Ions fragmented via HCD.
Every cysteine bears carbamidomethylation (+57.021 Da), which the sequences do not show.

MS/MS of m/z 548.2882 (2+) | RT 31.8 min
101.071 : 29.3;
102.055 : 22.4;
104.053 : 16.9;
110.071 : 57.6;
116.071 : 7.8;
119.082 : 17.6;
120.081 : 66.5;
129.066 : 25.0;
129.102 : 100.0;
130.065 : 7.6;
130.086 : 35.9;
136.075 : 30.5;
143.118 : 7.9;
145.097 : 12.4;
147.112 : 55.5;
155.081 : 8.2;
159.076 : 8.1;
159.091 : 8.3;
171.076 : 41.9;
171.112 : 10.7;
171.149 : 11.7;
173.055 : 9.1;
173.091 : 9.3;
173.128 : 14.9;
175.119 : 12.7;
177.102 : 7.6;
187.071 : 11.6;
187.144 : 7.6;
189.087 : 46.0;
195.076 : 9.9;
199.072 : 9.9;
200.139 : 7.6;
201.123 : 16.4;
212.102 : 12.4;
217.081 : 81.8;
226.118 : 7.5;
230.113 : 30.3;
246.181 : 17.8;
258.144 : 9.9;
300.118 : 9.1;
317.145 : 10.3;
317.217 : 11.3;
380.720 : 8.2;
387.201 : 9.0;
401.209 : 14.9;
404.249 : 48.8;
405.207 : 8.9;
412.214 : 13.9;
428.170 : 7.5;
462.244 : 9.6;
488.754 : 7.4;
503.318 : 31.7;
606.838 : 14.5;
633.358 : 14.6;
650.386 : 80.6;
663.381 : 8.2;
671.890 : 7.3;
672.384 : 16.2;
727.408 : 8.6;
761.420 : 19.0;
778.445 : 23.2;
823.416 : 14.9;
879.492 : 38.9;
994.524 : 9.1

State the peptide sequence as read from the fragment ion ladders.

Precursor at m/z 548.2882 and 2+, hence neutral mass 1094.562 Da.

y series, reading in from the C-terminus, initial value water plus a proton (19.018):
y1 147.112: +128.094 = K
y2 246.181: +99.069 = V
y3 317.217: +71.036 = A
y4 404.249: +87.032 = S
y5 503.318: +99.069 = V
y6 650.386: +147.068 = F
y7 778.445: +128.059 = Q
y8 879.492: +101.047 = T
y9 994.524: +115.032 = D
From the final y ion to the full peptide (MH+): 101.05 = T

The peptide assignment is TDTQFVSAVK, for which the calculated mass is 1094.561 Da.

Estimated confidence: 0.99
Peak labels: 147.11 -> y1, 246.18 -> y2, 317.22 -> y3, 404.25 -> y4, 503.32 -> y5, 650.39 -> y6, 778.45 -> y7, 879.49 -> y8, 994.52 -> y9, 217.08 -> b2, 129.10 -> y1-H2O, 130.09 -> y1-NH3, 633.36 -> y6-NH3, 761.42 -> y7-NH3, 380.72 -> y7-H2O²⁺, 488.75 -> y9-H2O²⁺, 199.07 -> b2-H2O, 300.12 -> b3-H2O, 189.09 -> a2, 143.12 -> int. AV-CO, 159.08 -> int. SA, 171.11 -> int. AV, 212.10 -> int. TQ-H2O, 230.11 -> int. TQ, 258.14 -> int. VSA, 101.07 -> immonium Q, 120.08 -> immonium F